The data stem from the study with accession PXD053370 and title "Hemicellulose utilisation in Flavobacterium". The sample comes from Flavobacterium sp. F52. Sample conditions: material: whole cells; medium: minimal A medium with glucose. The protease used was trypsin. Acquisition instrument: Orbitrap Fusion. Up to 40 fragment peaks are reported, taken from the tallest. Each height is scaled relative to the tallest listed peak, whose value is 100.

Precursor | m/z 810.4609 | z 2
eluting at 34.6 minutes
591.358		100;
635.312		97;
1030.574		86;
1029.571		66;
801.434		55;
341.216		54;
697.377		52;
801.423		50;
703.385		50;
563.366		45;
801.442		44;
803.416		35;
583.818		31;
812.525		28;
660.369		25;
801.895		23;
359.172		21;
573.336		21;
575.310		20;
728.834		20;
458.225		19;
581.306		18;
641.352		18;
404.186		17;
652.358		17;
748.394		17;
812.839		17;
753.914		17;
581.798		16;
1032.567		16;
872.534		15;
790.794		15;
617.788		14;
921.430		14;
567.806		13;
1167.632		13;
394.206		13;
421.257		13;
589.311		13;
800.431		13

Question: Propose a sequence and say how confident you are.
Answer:
#1 IINIHPALLPNYGGK, 99%

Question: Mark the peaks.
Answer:
m/z 591.358: b5
m/z 635.312: y6
m/z 1029.571: y10
m/z 341.216: b3
m/z 697.377: y13^2+
m/z 563.366: a5
m/z 801.442: precursor-H2O^2+
m/z 583.818: y11^2+
m/z 573.336: b5-H2O
m/z 575.310: y11-NH3^2+
m/z 748.394: y7
m/z 753.914: y14^2+
m/z 872.534: b8